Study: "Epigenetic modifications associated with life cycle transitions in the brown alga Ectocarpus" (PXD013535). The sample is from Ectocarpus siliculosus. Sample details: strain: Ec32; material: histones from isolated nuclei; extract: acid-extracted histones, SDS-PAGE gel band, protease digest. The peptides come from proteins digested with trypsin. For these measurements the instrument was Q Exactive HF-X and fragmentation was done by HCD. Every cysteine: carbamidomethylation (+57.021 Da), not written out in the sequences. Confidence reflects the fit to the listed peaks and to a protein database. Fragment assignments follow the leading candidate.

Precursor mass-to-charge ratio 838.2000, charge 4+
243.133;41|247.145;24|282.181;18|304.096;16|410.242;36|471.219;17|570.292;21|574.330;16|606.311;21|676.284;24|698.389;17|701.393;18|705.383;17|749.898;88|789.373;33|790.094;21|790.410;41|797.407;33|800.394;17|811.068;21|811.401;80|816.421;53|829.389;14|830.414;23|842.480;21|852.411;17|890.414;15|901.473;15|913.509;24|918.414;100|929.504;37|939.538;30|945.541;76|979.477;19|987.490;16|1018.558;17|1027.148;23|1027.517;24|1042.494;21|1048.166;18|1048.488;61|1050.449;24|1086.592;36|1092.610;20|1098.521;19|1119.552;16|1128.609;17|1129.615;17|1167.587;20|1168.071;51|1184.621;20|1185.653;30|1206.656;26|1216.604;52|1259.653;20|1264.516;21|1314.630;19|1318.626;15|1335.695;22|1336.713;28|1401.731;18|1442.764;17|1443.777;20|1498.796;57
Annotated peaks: {"internal PAL": 282.181, "internal QPAL": 410.242, "internal PPEFV": 570.292, "y5": 574.330, "b7": 698.389, "y13 2+": 749.898, "b15-NH3 2+": 797.407, "y7": 816.421, "y8": 929.504, "b9": 939.538, "y18 2+": 1018.558, "b10": 1086.592, "b11": 1185.653, "y12": 1401.731, "b13": 1442.764, "b13 isotope": 1443.777, "y13": 1498.796}
First choice: KLVGDANLQFVEQPALQPPEFVINQADQLK
Confidence: probable
Elemental formula: C152H241N39O46; Intensity explained: 30%; Backbone bonds with an ion: 11 of 29; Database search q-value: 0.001; Protein match: GTP-binding nuclear protein (RAN, D7G7A6); Position in protein: 164-193; Order not shown by the fragments: K1-N7, L8-Q9, P14-Q17, P19-V22, N24-Q25, A26-K30